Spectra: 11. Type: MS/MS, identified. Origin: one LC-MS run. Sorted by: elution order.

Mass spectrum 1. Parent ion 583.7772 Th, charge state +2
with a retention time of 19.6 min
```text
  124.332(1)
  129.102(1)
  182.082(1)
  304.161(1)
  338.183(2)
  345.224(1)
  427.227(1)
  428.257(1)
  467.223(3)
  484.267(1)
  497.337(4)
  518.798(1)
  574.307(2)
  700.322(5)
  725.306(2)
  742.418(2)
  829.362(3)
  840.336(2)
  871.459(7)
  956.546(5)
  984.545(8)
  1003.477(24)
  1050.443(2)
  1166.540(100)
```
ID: VARDEEERY
Estimated confidence: 0.90
Calculated monoisotopic mass: 1165.5364 Da
Precursor mass error: +3.0 ppm
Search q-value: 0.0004
Interpreted peaks:
1166.54: prec
700.32: b6
467.22: y3
829.36: b7
1050.44: y8-NH3
725.31: y5
840.34: y6
338.18: y2
182.08: y1

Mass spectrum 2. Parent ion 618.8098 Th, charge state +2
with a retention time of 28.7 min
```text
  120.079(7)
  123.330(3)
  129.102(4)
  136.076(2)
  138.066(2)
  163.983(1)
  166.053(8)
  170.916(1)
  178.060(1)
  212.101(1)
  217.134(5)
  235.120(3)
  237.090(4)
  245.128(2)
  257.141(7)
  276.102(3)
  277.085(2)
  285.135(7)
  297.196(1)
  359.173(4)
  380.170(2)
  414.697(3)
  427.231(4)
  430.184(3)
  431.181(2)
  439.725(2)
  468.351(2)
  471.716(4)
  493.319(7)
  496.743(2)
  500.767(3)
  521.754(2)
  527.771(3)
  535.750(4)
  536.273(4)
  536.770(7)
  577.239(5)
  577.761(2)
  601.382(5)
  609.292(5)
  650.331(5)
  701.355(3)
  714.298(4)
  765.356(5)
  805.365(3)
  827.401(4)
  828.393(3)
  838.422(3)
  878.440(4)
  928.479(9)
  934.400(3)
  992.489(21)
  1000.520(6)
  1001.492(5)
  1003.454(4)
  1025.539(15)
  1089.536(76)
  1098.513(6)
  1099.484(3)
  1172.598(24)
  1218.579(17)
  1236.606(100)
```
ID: FPNIDREKAM[+15.9949]
Estimated confidence: 0.99
Calculated monoisotopic mass: 1235.5969 Da
Precursor mass error: +6.6 ppm
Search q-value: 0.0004
Interpreted peaks:
1236.61: prec
1089.54: y9
992.49: y8
1025.54: y9-CH4SO
928.48: y8-CH4SO
166.05: y1
120.08: imm F
1000.52: b8
765.36: y6
217.13: a2
650.33: y5
237.09: y2
359.17: b3
878.44: y7
701.36: y6-CH4SO
527.77: b9-NH3++
500.77: b8++
496.74: y8++
245.13: b2
439.73: y7++

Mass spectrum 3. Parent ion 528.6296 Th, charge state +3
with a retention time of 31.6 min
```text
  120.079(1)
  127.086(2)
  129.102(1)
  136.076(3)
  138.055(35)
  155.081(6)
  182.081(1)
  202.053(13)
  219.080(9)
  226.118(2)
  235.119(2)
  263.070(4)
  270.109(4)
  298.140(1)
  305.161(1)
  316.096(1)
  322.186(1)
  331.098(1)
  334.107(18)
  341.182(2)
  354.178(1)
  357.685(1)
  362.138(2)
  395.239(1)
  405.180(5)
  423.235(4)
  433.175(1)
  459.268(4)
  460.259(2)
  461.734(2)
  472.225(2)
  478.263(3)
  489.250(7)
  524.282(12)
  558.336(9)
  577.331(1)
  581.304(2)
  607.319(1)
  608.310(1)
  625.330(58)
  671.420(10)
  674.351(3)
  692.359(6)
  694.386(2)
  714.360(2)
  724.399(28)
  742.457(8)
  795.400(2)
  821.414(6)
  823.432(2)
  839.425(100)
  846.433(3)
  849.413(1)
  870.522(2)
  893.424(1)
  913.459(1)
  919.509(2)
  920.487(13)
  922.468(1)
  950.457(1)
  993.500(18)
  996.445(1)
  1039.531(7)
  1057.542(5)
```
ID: KNM[+15.9949]VPQQALVIRNG
Estimated confidence: 0.90
Calculated monoisotopic mass: 1582.8613 Da
Precursor mass error: +3.5 ppm
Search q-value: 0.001
Interpreted peaks:
671.42: y6
558.34: y5
742.46: y7
489.25: b4
459.27: y4
870.52: y8
714.36: b6
226.12: b2-NH3
472.23: b4-NH3
913.46: b8
357.69: b6++

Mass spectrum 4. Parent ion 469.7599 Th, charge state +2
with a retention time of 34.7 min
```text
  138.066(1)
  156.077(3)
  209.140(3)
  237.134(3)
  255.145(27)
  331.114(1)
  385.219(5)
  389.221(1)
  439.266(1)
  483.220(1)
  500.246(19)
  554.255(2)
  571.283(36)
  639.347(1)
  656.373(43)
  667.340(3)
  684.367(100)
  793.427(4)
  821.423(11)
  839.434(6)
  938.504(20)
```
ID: RLDDAIHV
Estimated confidence: 0.99
Calculated monoisotopic mass: 937.4981 Da
Precursor mass error: +7.6 ppm
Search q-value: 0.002
Interpreted peaks:
684.37: b6
656.37: a6
571.28: b5
255.15: y2
938.50: prec
500.25: b4
821.42: b7
385.22: b3
793.43: a7
667.34: b6-NH3
237.13: y2-H2O
554.26: b5-NH3
439.27: y4
483.22: b4-NH3

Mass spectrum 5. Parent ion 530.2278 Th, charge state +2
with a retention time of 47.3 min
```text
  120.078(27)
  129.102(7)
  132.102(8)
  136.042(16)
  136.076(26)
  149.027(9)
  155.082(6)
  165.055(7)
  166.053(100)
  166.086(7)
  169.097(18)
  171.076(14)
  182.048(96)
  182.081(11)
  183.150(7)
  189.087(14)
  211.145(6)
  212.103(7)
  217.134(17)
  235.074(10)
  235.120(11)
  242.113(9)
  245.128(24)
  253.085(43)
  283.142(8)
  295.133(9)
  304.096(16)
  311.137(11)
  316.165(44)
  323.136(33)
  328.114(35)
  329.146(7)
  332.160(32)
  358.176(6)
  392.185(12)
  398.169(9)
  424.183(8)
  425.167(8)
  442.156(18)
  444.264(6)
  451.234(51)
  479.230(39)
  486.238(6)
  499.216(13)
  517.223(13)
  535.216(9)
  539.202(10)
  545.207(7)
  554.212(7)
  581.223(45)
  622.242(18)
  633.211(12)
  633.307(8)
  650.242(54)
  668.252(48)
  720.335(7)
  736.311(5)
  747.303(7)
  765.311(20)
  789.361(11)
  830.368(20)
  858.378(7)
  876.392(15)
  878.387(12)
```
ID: FPAYPGSSSM[+15.9949]
Estimated confidence: 0.99
Calculated monoisotopic mass: 1058.4379 Da
Precursor mass error: +3.0 ppm
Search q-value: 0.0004
Interpreted peaks:
166.05: y1
451.23: a4
581.22: y6
316.17: b3
253.09: y2
479.23: b4
332.16: int(PAY)
136.08: imm Y
245.13: b2
217.13: a2
876.39: b9-H2O
189.09: y2-CH4SO
517.22: y6-CH4SO
789.36: b8-H2O
235.07: y2-H2O
242.11: int(PGS)
633.31: b6
329.15: int(PGSS)
720.34: b7
486.24: int(PAYPG)

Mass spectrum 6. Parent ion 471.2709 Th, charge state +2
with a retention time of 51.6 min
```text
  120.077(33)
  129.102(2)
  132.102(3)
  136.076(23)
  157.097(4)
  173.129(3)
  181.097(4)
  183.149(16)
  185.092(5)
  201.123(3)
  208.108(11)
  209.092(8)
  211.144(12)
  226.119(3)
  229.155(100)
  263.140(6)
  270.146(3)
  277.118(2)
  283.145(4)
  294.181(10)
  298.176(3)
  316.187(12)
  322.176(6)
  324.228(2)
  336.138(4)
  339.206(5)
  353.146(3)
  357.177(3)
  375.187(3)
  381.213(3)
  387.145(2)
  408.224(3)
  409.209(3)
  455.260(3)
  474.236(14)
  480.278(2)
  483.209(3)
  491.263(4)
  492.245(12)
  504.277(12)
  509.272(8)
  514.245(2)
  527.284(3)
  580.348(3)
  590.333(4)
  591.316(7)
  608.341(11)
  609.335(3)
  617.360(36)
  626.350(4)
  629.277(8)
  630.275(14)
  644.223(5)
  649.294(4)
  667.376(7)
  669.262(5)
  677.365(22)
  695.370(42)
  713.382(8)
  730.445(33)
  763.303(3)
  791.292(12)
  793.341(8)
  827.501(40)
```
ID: QPISTVSPL
Estimated confidence: 0.99
Calculated monoisotopic mass: 940.5229 Da
Precursor mass error: +4.6 ppm
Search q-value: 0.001
Interpreted peaks:
229.16: y2
695.37: b7-H2O
316.19: y3
211.14: y2-H2O
208.11: b2-H2O
608.34: b6-H2O
509.27: b5-H2O
209.09: b2-NH3
713.38: b7
322.18: b3-NH3
339.21: b3
626.35: b6
132.10: y1
408.22: b4-H2O
409.21: b4-NH3
298.18: y3-H2O
527.28: b5
226.12: b2
375.19: int(STVS)

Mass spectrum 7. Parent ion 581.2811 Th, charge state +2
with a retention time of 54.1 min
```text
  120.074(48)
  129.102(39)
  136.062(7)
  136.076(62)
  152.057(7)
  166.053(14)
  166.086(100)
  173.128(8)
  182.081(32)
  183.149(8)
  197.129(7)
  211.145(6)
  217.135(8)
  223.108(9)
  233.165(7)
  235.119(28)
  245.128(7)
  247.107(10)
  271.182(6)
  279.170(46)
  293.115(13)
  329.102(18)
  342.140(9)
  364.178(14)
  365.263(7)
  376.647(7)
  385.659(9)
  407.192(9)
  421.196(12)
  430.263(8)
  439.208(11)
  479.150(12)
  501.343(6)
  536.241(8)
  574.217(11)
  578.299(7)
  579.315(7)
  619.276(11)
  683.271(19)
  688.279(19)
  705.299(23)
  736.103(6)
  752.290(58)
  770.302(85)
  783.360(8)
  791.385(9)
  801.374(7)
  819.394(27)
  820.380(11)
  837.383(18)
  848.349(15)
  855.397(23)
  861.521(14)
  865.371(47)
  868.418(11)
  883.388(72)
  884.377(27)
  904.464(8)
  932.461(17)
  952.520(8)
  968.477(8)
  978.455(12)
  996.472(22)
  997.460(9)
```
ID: KYDEM[+15.9949]SILF
Estimated confidence: 0.99
Calculated monoisotopic mass: 1160.5424 Da
Precursor mass error: +4.5 ppm
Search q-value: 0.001
Interpreted peaks:
166.09: y1
770.30: b6
883.39: b7
136.08: imm Y
752.29: b6-H2O
865.37: b7-H2O
279.17: y2
819.39: b7-CH4SO
855.40: a7
996.47: b8
683.27: b5
978.46: b8-H2O
619.28: b5-CH4SO
342.14: b5++
407.19: b3
385.66: b6++
968.48: a8
536.24: b4
376.65: b6-H2O++

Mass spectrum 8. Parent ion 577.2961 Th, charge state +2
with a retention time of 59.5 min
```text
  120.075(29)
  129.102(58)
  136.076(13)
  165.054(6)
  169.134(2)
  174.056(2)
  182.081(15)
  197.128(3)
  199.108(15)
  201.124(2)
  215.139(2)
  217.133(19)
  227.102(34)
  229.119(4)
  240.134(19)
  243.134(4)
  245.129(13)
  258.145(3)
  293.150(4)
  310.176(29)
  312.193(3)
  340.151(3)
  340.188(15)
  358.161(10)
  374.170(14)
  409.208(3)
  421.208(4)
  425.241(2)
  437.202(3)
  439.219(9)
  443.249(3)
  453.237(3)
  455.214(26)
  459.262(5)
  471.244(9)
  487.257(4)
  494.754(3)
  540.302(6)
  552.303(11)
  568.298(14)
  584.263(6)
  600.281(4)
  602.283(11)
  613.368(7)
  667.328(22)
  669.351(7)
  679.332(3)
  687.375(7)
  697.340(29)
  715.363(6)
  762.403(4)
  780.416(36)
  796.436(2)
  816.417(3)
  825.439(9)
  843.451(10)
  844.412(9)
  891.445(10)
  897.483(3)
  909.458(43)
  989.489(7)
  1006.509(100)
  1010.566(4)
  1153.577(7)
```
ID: FPEIDLEKY
Estimated confidence: 0.99
Calculated monoisotopic mass: 1152.5703 Da
Precursor mass error: +6.4 ppm
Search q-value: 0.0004
Interpreted peaks:
1006.51: y8
909.46: y7
780.42: y6
227.10: int(PE)
697.34: int(PEIDLE)
310.18: y2
455.21: int(PEID)
667.33: y5
217.13: a2
240.13: int(EK-H2O)
182.08: y1
340.19: int(PEI)
199.11: int(PE-CO)
374.17: b3
568.30: int(PEIDL)
136.08: imm Y
245.13: b2
552.30: y4
602.28: b5
358.16: int(EID)
891.45: y7-H2O
439.22: y3
471.24: int(EIDL)
844.41: b7
989.49: y8-NH3
687.38: a6
1153.58: prec
715.36: b6
459.26: a4
243.13: int(EI)
293.15: y2-NH3
487.26: b4
762.40: y6-H2O
421.21: y3-H2O
229.12: int(ID)
258.15: int(EK)
340.15: int(EID-H2O)
816.42: a7
494.75: y8-H2O++
215.14: int(EI-CO)
201.12: int(ID-CO)

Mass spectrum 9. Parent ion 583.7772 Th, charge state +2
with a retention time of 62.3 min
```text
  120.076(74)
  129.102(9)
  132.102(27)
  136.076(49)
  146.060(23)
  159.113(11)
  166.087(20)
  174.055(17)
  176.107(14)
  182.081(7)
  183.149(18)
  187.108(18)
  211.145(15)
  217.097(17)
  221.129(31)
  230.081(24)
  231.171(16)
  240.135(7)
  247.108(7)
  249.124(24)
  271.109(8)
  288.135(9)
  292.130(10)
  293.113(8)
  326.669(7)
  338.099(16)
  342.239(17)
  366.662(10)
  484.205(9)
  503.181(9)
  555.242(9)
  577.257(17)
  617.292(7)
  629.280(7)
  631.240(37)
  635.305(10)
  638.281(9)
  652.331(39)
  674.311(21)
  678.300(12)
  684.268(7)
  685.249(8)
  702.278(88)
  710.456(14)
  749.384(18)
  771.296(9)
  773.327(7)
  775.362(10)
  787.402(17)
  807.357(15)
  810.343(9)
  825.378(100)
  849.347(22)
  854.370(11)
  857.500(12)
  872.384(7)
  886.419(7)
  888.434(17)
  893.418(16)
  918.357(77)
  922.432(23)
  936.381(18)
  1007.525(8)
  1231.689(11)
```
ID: M[+15.9949]PEEQAFSVL
Estimated confidence: 0.99
Calculated monoisotopic mass: 1165.5325 Da
Precursor mass error: +6.3 ppm
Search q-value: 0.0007
Interpreted peaks:
702.28: b6
631.24: b5
132.10: y1
849.35: b7
936.38: b8
231.17: y2
484.21: int(PEEQ)
638.28: b6-CH4SO
503.18: b4
555.24: int(PEEQA)
685.25: b6-NH3
872.38: b8-CH4SO
684.27: b6-H2O

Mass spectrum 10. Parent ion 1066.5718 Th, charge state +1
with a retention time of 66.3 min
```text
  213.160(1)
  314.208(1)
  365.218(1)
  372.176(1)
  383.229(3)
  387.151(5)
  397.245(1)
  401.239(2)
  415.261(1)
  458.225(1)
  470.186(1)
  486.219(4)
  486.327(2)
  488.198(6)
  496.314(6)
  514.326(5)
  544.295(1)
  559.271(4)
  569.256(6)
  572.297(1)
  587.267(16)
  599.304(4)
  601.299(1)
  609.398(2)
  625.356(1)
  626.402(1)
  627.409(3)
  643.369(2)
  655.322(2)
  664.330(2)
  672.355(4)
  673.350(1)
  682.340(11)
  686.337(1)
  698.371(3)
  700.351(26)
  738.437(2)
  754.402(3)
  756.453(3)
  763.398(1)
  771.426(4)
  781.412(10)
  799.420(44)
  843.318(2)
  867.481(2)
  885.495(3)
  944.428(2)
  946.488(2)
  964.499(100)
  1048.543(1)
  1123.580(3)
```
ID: IVTSILEEY
Estimated confidence: 0.90
Calculated monoisotopic mass: 1065.5594 Da
Precursor mass error: +4.8 ppm
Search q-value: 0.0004
Interpreted peaks:
496.31: b5-H2O
514.33: b5
756.45: b7
627.41: b6
383.23: b4-H2O
885.50: b8
738.44: b7-H2O
867.48: b8-H2O
609.40: b6-H2O
401.24: b4
486.33: a5
314.21: b3
213.16: b2

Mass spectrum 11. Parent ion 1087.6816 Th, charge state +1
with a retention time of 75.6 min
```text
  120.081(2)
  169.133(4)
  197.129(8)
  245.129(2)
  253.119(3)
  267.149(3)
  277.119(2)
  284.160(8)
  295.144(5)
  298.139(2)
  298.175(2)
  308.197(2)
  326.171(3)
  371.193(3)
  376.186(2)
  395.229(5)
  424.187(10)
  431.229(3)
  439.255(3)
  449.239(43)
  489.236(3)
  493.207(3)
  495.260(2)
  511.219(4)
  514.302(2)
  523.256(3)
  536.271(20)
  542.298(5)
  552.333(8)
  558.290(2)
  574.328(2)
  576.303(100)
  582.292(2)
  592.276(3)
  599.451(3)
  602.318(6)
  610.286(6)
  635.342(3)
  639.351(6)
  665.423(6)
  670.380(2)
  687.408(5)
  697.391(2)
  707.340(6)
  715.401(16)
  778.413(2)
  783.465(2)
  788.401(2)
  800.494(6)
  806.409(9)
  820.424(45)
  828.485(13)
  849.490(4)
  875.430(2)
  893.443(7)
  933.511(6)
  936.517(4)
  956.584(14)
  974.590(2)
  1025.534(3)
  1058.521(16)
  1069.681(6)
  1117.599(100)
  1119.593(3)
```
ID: YPLDLLLKL
Estimated confidence: 0.85
Other candidates: LVM[+15.9949]EIIKLI (confidence 0.05)
More than one peptide fits the precursor and some of the fragments.
Calculated monoisotopic mass: 1086.6689 Da
Precursor mass error: +5.0 ppm
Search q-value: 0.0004
Interpreted peaks, taking the likeliest candidate:
715.40: b6
956.58: b8
828.49: b7
800.49: a7
602.32: b5
687.41: a6
599.45: y5
489.24: b4
697.39: b6-H2O
574.33: a5

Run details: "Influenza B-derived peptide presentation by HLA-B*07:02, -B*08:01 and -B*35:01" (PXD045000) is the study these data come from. Species: Homo sapiens. Experimental condition: strain: C1R.B*35:01; material: B-lymphoblastoid cells; genotype: transfected with HLA-B*35:01; treatment: uninfected; extract: HLA class I peptides immunopurified with W6/32 antibody; fraction: pool 6. Protease treatment was omitted before the peptides were measured. MS instrument: Q Exactive.